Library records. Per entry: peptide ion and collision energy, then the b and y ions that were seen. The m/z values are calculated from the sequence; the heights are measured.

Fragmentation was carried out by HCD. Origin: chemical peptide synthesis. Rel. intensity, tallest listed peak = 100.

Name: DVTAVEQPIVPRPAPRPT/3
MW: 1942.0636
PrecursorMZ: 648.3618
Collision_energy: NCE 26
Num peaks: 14
215.103 17 b2
316.150 13 b3
387.187 17 b4
446.262 8 y8++
486.256 8 b5
495.796 4 y9++
600.864 48 y11++
615.298 3 b6
664.893 32 y12++
729.415 100 y13++
743.357 1 b7
778.949 70 y14++
814.468 40 y15++
864.991 47 y16++

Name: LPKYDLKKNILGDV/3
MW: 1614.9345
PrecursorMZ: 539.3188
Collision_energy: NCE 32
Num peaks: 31
118.086 74 y1
211.144 20 b2
233.113 51 y2
290.135 14 y3
339.239 14 b3
403.219 11 y4
443.771 6 y8++
493.805 4 b8++
500.314 65 y9++
502.302 21 b4
516.303 1 y5
550.827 31 b9++
607.369 74 b10++
617.329 53 b5
630.346 3 y6
639.359 16 y11++
663.911 28 b11++
692.422 13 b12++
703.406 35 y12++
730.413 7 b6
749.935 53 b13++
751.932 100 y13++
758.441 14 y7
858.508 4 b7
886.536 6 y8
986.603 1 b8
999.620 3 y9
1100.646 3 b9
1114.647 3 y10
1213.730 2 b10
1277.710 6 y11

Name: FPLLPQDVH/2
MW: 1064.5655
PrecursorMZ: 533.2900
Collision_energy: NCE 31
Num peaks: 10
156.077 26 y1
245.128 23 b2
255.145 13 y2
358.213 21 b3
370.172 8 y3
459.756 16 y8++
471.297 12 b4
595.283 100 y5
708.367 23 y6
821.452 22 y7

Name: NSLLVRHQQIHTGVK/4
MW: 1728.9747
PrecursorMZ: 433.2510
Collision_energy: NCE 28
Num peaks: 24
147.113 23 y1
202.082 12 b2
202.629 2 y4++
246.181 6 y2
271.158 2 y5++
303.203 5 y3
315.166 7 b3
349.861 2 y9+++
401.895 8 y10+++
404.250 14 y4
434.918 43 y11+++
455.759 5 y8++
472.613 100 y12+++
476.600 2 b12+++
510.307 67 y13+++
524.288 3 y9++
539.318 46 y14+++
541.309 10 y5
602.339 8 y10++
651.873 27 y11++
654.393 6 y6
708.415 26 y12++
782.452 3 y7
910.510 1 y8

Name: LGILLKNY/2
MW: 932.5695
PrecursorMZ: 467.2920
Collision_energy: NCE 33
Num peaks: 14
171.113 38 b2
182.081 21 y1
284.197 100 b3
296.124 30 y2
325.697 1 y5++
397.281 28 b4
424.219 87 y3
510.365 3 b5
537.303 60 y4
638.460 2 b6
650.387 49 y5
752.503 7 b7
763.471 9 y6
820.493 28 y7

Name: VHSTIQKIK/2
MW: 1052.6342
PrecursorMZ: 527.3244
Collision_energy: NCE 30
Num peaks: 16
147.113 21 y1
237.135 82 b2
260.197 11 y2
324.167 9 b3
388.292 7 y3
425.214 4 b4
454.272 5 b8++
477.790 74 y8++
516.350 5 y4
538.298 5 b5
629.434 5 y5
666.357 7 b6
730.482 16 y6
794.452 7 b7
817.514 100 y7
907.536 5 b8

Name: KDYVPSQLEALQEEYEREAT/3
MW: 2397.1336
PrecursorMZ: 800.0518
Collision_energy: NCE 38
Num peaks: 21
120.066 31 y1
191.103 8 y2
244.129 61 b2
302.160 4 b5++
407.193 17 b3
466.248 4 b8++
476.246 39 y4
506.261 100 b4
605.289 24 y5
690.346 5 b6
768.352 49 y6
818.404 57 b7
897.395 46 y7
931.488 23 b8
1026.438 53 y8
1060.531 14 b9
1131.568 26 b10
1154.496 32 y9
1244.652 6 b11
1267.580 7 y10
1338.617 8 y11

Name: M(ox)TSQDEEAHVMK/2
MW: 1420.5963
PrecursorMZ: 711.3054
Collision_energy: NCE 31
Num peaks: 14
147.113 49 y1
249.090 100 b2
278.153 56 y2
377.222 13 y3
514.281 40 y4
523.198 19 b9++
585.318 21 y5
587.264 12 y10++
637.788 15 y11++
714.360 20 y6
843.403 24 y7
958.430 64 y8
1086.488 42 y9
1173.521 93 y10